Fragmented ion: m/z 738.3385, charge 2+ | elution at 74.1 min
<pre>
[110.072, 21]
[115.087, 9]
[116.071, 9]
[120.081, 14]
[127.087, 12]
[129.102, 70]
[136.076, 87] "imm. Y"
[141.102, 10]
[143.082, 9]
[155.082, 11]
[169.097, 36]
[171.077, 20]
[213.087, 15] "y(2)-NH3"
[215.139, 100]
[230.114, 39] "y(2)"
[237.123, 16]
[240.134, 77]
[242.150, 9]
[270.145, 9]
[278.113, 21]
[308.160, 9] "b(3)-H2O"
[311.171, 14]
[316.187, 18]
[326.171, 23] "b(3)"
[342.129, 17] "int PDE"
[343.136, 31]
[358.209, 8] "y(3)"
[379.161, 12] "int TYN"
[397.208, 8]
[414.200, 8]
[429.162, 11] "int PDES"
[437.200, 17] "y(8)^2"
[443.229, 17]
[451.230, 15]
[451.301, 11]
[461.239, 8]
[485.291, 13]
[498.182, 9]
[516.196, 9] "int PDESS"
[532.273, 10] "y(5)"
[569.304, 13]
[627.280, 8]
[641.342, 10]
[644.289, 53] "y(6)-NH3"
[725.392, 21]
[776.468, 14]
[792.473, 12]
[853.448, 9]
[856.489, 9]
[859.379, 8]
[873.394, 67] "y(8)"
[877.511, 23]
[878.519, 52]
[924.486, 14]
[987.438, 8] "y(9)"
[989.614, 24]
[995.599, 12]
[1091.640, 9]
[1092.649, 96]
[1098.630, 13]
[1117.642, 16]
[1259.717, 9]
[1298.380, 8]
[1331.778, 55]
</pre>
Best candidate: [Gln->pyro-Glu]-QLTYNPDESSKPN - 0.99
Modifications: cyclisation to pyroglutamate on the N-terminus; Monoisotopic mass: 1474.6576 Da; Error: +3.3 ppm; Share of listed intensity explained: 27%; Bonds covered: 6 of 12; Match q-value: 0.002; Source protein: Fibrinogen gamma chain (FGG, P02679); Protein positions: 91-103; Species: Homo sapiens; Neutral mass: 1474.662 Da; Stretches of unproven order: Q1-T3, P6-E8, P12-N13

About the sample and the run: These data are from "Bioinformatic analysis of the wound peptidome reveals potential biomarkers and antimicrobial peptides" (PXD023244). The analysed material came from Homo sapiens. Sample conditions: material: wound fluid; method: Q Exactive HF-X, label free, data-dependent acquisition. Protease digestion: not performed.